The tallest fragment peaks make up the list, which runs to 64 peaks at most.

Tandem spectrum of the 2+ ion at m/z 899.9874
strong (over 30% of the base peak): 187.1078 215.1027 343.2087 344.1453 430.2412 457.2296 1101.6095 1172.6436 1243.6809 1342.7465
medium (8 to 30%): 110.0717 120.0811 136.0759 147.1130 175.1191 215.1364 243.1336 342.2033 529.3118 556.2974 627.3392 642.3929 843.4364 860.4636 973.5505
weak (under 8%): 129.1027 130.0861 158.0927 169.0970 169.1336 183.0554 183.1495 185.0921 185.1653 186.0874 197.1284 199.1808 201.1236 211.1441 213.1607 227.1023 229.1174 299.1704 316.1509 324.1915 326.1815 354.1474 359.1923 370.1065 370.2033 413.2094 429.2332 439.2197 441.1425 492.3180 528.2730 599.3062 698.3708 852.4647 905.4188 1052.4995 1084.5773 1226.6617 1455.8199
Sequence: DVELVAAQLW(diox)LVSPAR
Match probability: 90%
Theoretical neutral mass: 1797.9625 Da; Mass error: -1.3 ppm; Share of listed intensity explained: 82%; Backbone bonds with an ion: 13 of 15; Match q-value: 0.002
Fragment assignments: y(11) at 1243.6809, b(3) at 344.1453, y(10) at 1172.6436, b(2) at 215.1027, y(4) at 430.2412, b(4) at 457.2296, a(2) at 187.1078, y(3) at 343.2087, y(12) at 1342.7465, y(9) at 1101.6095, y(7)-NH3 at 843.4364, y(8) at 973.5505, y(1) at 175.1191, y(7) at 860.4636, int EL at 243.1336, b(5) at 556.2974, y(5) at 529.3118, y(6) at 642.3929, b(6) at 627.3392, int VEL at 342.2033, y(3)-NH3 at 326.1815, int VE at 229.1174, int VEL-H2O at 324.1915, int LV at 213.1607, int VE-CO at 201.1236, int LV-CO at 185.1653, b(7) at 698.3708, int PA at 169.0970, b(4)-H2O at 439.2197, y(11)-NH3 at 1226.6617, int SP at 185.0921, a(4) at 429.2332, y(9)-NH3 at 1084.5773, y(13) at 1455.8199, a(3) at 316.1509, y(1)-NH3 at 158.0927

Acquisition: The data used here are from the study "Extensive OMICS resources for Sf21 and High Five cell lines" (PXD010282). Species in the dataset: Spodoptera frugiperda and Trichoplusia ni. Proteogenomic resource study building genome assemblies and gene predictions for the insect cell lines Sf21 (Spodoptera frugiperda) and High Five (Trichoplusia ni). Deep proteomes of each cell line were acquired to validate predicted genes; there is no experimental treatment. Sample details: strain: Sf21; material: cells; extract: tryptic peptides, high pH reversed-phase prefractionated; method: MaxQuant Andromeda peak list, HCD FTMS. Enzymatic digestion was performed using trypsin. The software merged each recognised isotope cluster into one peak at charge 1.